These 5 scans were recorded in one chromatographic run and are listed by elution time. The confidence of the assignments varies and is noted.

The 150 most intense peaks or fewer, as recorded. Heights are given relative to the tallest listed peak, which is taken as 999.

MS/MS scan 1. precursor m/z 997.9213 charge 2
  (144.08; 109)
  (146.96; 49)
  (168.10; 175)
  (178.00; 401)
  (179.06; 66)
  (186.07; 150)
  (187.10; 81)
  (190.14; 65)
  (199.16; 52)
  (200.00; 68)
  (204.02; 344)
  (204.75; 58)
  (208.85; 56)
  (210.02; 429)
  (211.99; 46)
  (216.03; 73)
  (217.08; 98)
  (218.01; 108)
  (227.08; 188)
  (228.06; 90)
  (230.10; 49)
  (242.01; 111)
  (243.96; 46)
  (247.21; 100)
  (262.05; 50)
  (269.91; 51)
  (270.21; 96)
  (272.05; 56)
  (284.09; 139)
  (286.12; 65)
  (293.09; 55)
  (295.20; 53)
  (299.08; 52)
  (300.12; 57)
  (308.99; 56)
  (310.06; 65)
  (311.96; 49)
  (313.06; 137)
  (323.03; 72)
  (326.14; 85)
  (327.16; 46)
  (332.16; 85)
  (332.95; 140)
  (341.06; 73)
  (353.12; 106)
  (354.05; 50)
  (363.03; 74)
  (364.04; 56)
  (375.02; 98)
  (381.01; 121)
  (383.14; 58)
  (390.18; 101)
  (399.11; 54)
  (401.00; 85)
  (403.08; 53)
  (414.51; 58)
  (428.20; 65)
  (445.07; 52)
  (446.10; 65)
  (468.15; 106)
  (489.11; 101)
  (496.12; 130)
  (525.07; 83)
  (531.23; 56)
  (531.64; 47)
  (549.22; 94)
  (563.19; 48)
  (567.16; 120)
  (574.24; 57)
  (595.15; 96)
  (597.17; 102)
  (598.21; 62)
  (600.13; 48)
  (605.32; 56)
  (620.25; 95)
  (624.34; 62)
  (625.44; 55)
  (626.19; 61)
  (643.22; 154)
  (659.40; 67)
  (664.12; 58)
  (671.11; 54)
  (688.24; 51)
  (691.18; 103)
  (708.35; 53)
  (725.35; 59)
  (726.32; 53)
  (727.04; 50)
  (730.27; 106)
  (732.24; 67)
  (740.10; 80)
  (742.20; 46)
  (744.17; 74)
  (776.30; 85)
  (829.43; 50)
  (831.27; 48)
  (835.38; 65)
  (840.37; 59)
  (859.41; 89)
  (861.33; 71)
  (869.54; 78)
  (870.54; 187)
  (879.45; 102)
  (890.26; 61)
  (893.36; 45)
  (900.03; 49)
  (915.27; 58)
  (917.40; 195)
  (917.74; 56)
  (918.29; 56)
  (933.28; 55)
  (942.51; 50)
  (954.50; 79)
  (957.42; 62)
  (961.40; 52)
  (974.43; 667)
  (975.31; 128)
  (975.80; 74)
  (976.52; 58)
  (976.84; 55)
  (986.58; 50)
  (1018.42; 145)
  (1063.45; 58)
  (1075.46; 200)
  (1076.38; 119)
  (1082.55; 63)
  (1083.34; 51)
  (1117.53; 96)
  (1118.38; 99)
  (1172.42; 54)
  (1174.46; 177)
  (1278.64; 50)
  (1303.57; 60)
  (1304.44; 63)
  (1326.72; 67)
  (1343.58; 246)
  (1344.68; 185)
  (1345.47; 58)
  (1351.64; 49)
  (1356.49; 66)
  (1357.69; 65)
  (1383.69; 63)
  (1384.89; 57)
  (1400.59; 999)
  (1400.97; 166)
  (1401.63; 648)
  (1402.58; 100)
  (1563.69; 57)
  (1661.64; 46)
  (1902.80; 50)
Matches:
* VDC[+57.0215]GYPEVTPE[+57.0215]QC[+57.0215]NNR (prob. 55%)
Ion assignments:
y3 403.08
y4 563.19
y5 691.18
y7 974.43
y8 1075.46
y9 1174.46
y10 1303.57
y11 1400.59
y12 1563.69
b3 375.02
b5 595.15
b10 1118.38
y2-NH3 272.05
y6-H2O 859.41
y7-NH3 957.42
y11-NH3 1383.69
a5 567.16
y7 iso1 975.31
y8 iso1 1076.38

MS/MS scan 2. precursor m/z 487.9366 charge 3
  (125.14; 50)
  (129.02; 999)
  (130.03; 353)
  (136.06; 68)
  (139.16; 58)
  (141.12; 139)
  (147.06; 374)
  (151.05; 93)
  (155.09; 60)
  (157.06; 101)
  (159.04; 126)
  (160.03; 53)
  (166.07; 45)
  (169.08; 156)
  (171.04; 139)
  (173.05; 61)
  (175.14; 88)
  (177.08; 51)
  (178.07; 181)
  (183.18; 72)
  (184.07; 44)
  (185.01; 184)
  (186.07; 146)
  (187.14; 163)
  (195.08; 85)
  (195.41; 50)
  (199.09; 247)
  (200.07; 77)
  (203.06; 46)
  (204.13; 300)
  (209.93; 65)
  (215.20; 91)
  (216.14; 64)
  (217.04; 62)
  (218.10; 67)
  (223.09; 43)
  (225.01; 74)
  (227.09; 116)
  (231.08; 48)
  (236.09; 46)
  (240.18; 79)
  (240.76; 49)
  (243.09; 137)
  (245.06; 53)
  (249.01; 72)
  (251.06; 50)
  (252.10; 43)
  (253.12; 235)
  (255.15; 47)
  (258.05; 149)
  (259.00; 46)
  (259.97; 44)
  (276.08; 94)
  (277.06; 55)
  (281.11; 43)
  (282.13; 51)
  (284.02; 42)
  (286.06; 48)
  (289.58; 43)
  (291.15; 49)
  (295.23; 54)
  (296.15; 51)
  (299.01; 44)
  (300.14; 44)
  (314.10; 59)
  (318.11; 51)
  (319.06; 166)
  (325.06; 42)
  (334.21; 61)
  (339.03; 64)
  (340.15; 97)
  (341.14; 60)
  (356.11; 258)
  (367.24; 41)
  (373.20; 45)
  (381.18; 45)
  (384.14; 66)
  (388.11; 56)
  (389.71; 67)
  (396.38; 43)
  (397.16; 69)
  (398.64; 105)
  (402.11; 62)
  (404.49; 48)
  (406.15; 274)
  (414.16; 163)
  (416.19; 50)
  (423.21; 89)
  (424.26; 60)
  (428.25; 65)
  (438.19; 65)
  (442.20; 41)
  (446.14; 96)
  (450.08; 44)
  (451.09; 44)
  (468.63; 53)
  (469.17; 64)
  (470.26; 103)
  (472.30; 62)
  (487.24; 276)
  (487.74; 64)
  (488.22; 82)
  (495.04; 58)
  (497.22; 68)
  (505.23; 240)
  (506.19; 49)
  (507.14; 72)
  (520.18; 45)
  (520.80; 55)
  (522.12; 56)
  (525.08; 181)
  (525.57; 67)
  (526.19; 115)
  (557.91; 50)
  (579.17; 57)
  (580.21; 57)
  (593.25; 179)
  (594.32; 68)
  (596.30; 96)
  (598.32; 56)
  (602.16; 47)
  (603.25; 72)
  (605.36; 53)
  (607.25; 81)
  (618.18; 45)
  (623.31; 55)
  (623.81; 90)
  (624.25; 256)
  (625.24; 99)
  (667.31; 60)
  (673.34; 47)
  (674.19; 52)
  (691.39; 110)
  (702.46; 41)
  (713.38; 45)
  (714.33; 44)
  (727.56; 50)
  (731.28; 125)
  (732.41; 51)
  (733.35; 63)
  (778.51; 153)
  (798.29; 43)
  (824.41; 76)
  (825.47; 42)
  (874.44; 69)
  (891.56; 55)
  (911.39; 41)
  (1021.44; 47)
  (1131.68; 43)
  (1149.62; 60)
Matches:
* KSPEELK[+57.0215]GIFEK (prob. 75%)
Ion assignments:
y1 147.06
y2 276.08
y3 423.21
y5 593.25
y6 778.51
y7 891.56
y7 2+ 446.14
y9 1149.62
y10 2+ 624.25
b3 2+ 157.06
b4 442.20
y1-H2O 129.02
y2-H2O 258.05
y3-NH3 406.15
b2-NH3 199.09
a4 414.16
y5 iso1 594.32

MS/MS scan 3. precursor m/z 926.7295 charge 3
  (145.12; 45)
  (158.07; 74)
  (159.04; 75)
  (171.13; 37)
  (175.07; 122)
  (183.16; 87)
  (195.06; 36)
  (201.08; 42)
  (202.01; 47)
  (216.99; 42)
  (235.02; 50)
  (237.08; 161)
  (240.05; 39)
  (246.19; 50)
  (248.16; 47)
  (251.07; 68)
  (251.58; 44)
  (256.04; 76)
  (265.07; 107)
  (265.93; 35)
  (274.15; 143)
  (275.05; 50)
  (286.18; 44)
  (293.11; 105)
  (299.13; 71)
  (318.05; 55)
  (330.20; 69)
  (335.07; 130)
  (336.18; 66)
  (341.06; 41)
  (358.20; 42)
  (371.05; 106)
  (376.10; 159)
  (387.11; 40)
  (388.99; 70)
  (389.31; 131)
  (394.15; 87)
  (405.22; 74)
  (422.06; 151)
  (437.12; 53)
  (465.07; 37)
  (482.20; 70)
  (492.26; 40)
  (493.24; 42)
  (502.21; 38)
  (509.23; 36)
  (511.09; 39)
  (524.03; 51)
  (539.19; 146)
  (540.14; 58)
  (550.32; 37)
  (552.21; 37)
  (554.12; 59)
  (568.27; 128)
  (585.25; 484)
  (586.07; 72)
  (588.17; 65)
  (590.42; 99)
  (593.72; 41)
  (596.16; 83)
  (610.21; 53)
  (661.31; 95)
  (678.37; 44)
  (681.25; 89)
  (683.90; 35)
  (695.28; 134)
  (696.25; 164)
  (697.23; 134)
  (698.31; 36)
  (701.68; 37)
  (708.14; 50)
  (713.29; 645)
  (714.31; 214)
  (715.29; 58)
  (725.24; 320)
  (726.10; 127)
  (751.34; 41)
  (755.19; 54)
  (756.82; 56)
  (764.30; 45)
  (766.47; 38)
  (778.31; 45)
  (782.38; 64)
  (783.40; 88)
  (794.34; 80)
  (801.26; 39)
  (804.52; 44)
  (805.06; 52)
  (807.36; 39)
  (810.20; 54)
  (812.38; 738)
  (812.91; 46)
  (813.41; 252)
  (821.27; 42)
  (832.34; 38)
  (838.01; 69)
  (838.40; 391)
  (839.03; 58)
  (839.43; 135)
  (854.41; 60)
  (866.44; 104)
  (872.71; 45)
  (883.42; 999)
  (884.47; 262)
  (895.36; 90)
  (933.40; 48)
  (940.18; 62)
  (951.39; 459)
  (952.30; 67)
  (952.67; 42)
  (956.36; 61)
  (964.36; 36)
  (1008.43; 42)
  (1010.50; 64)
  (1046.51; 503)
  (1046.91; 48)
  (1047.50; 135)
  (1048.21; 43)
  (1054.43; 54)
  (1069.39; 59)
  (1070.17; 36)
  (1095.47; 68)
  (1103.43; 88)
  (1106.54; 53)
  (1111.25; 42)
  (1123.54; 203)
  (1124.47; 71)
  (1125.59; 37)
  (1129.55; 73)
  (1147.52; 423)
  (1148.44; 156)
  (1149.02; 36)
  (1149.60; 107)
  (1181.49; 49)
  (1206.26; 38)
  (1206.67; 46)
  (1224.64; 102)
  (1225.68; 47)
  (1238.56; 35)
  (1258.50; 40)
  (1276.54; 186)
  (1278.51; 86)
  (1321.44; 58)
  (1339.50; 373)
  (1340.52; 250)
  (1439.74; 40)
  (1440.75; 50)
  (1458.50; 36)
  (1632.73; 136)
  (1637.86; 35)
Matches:
* GNDDHWIID[+57.0215]TDYETYAVQYSC[+57.0215]R (prob. 75%)
Ion assignments:
y1 175.07
y2 335.07
y3 422.06
y4 585.25
y4 2+ 293.11
y5 713.29
y6 812.38
y7 883.42
y8 1046.51
y9 1147.52
y10 1276.54
b5 539.19
b6 725.24
b7 838.40
b8 951.39
b9 1123.54
b10 1224.64
b11 1339.50
y1-NH3 158.07
y4-NH3 568.27
y5-H2O 695.28
y5-NH3 696.25
y6-H2O 794.34
y9-H2O 1129.55
b8-H2O 933.40
b11-H2O 2+ 661.31
immonium W 159.04
b5 iso1 540.14
y4 iso1 586.07
y5 iso1 714.31
b6 iso1 726.10
y7 iso1 884.47
b8 iso1 952.30
b9 iso1 1124.47
y9 iso1 1148.44
b10 iso1 1225.68
b11 iso1 1340.52

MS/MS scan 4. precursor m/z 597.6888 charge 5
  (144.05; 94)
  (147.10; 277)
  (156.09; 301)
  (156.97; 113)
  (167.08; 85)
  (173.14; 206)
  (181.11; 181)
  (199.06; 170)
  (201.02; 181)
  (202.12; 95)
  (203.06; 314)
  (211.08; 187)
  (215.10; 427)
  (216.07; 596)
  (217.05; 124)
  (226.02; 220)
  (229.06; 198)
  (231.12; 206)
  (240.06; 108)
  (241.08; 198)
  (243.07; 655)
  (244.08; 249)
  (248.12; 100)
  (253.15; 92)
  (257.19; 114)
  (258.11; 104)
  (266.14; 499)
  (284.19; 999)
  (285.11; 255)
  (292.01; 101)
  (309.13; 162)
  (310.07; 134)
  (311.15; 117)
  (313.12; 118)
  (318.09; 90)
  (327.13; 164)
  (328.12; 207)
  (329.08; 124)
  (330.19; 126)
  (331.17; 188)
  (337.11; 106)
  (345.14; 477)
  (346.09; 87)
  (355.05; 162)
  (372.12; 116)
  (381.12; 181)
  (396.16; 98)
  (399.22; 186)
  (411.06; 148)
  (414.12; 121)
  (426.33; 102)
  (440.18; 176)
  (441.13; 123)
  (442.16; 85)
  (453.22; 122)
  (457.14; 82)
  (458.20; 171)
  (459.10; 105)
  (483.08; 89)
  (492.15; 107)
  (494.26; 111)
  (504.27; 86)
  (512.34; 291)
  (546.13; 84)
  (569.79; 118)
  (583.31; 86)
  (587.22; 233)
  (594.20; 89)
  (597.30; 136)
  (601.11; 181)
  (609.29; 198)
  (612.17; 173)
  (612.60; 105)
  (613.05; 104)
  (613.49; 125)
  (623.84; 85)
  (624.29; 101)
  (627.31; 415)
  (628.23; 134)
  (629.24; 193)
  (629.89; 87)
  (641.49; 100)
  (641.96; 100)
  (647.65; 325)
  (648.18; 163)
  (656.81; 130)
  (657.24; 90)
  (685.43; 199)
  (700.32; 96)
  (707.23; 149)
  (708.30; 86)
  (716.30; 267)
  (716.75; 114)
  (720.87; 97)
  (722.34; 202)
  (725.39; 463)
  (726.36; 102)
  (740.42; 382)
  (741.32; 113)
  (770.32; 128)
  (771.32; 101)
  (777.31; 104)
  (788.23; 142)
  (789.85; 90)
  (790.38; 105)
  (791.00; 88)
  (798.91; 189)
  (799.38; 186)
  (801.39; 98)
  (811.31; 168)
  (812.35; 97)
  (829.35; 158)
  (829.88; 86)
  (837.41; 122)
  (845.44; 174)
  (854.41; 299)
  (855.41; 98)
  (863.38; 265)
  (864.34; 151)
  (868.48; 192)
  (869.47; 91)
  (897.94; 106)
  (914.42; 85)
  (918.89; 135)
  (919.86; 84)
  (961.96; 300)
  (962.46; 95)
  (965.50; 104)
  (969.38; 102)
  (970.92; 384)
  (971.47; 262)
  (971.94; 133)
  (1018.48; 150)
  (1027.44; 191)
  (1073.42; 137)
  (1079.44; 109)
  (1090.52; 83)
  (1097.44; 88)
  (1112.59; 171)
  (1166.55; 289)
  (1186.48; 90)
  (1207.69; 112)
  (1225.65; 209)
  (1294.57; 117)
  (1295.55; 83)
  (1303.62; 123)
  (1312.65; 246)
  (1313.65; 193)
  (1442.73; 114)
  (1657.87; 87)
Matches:
* RSDGSDAWPTQGSSLGSGASSQEHLGPPSK via the M+1 peak (prob. 90%)
* TIPAEYMRTITDISANMC[+57.0215]HATIYSPK (prob. 5%)
The evidence is split between these peptides.
Elemental formula: C123H191N39O48
Ion assignments (first sequence):
y1 147.10
y4 2+ 215.10
y10 1079.44
y11 1166.55
y13 1294.57
y18 2+ 863.38
b7 2+ 345.14
b10 1073.42
b12 2+ 629.89
b17 2+ 845.44
a2 216.07
y5 2+ or b5-H2O 2+ 243.07
y3 or a3 331.17
y13 iso1 1295.55

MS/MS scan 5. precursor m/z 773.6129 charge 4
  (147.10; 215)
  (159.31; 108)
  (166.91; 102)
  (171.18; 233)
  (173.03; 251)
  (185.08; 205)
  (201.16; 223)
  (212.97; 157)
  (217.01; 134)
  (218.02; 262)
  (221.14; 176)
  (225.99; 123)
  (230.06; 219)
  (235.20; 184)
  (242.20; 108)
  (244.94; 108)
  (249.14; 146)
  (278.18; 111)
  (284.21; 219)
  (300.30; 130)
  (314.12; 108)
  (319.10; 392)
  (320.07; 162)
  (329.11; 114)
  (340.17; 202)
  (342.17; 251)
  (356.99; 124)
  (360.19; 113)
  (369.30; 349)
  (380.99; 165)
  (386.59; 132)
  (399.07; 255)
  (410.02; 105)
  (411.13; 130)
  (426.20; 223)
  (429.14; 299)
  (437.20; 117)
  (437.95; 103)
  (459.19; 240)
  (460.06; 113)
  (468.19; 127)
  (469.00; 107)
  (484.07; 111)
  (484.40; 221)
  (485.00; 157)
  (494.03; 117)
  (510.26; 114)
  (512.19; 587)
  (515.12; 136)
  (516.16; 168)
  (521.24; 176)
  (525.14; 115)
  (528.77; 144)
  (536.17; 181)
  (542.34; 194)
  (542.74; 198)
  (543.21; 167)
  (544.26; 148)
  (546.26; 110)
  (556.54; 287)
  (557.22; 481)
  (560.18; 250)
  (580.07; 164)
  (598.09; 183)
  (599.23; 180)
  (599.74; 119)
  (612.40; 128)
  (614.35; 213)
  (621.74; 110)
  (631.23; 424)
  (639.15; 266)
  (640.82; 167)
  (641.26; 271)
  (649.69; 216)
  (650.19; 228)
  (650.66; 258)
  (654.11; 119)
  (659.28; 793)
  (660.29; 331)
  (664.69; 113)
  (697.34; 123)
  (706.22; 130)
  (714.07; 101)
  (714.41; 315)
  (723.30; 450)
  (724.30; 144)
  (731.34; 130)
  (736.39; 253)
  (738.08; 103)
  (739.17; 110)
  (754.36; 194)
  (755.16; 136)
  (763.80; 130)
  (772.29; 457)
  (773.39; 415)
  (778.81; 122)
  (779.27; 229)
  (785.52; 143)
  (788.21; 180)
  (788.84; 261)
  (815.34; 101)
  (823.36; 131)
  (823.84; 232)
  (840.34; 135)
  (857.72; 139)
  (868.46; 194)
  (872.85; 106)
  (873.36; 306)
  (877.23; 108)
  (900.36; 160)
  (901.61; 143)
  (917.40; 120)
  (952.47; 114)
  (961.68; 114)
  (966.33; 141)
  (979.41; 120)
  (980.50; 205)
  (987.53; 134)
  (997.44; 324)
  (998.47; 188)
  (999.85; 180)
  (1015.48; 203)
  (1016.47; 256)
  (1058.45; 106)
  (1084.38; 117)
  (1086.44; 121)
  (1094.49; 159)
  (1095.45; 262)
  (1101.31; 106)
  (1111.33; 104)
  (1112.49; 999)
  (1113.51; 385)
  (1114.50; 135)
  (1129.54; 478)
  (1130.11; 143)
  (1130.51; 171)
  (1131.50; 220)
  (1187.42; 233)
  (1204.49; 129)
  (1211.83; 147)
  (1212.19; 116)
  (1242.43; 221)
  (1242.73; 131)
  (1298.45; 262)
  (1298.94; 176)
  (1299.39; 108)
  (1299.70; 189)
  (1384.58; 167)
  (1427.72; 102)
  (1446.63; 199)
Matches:
* DPEGLFLQDNIVAEFSVDENGHM[+57.0215]SATAK (prob. 25%)
* DPEGLFLQDNIVAEFSVDENGH[+57.0215]MSATAK (prob. 25%)
* DPEGLFLQDNIVAE[+57.0215]FSVDENGHMSATAK (prob. 10%)
* DPEGLFLQDNIVAEFSVD[+57.0215]ENGHMSATAK (prob. 10%)
Positional isomers that this scan does not fully resolve.
Ion assignments (first sequence):
y1 147.10
y2 218.02
y3 319.10
y15 2+ 840.34
b2 212.97
b3 342.17
b4 399.07
b5 512.19
b6 659.28
b8 900.36
b9 1015.48
b10 1129.54
y5-H2O 459.19
y10-H2O 1084.38
b6-H2O 641.26
b7-H2O 754.36
b9-H2O 997.44
a2 185.08
a6 631.23
b6 iso1 660.29
b9-H2O iso1 998.47

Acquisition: Proteins were digested with trypsin. Ion dissociation was performed by HCD. Low-resolution MS/MS; allow 0.5 m/z on fragment masses.